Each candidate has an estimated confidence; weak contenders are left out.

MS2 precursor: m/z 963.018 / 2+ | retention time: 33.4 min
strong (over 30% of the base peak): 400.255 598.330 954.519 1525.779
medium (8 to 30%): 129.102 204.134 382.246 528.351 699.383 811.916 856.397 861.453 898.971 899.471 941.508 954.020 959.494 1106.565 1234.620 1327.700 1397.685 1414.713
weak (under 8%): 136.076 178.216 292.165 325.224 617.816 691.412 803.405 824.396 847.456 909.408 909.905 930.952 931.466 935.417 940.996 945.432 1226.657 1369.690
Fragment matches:
ion	m/z
y4	400.255
b13	1525.779
b6	598.330
precursor-H2O++ M+1	954.519
b12	1397.685
b11	1234.620
precursor-H2O++	954.020
y11	1327.700
b15++	861.453
y1-H2O	129.102
b9	959.494
y5	528.351
b10	1106.565
b7	699.383
y2	204.134
b14++	811.916
y4-H2O	382.246
internal YK	292.165
a12	1369.690
b11++	617.816
y6	691.412
y15-H2O++	847.456
immonium Y	136.076
internal KPV	325.224
b14-NH3++	803.405
y10	1226.657
Assignment: RGVIGDTPYFQYKPVGK
Reliability: 0.99
Modifications: none; Order not shown by the fragments: R1-D6, P8-Y9, G16-K17

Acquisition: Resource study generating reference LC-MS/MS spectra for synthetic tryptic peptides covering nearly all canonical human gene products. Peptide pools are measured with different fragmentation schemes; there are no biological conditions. Conditions of this sample: run type: standard. Fragmentation type: HCD. Origin: chemical peptide synthesis.